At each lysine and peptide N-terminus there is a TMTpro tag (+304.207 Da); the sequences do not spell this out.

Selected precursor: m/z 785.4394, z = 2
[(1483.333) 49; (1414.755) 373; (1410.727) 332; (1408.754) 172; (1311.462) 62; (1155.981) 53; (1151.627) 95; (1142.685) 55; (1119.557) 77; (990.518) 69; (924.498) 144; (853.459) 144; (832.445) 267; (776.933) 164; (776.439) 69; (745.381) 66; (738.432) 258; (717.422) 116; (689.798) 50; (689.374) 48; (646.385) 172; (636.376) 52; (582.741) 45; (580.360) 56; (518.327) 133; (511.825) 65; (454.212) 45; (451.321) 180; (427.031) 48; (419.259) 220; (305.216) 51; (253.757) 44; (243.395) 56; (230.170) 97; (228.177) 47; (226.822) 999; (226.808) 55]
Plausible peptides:
- NVQAN[Deamidated]GTEK (99%)
PTMs: deamidation on N5
Monoisotopic mass: 1568.8655 Da
Precursor error: -0.8 ppm
Share of listed intensity explained: 44%
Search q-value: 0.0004
Neutral mass: 1568.864 Da
Stretches of unproven order: G6-T7
Marked peaks: 305.22 is cleaved tag, 419.26 is b_1+, 451.32 is y_1+, 518.33 is b_2+, 580.36 is y_2+, 646.39 is b_3+, 717.42 is b_4+, 738.43 is y_4+, 776.44 is prec-H2O++, 776.93 is prec-NH3++, 832.45 is b_5+, 853.46 is y_5+, 924.50 is y_6+, 990.52 is b_7+, 1119.56 is b_8+, 1151.63 is y_8+

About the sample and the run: Digestion protease: trypsin. MS used: Orbitrap Fusion Lumos.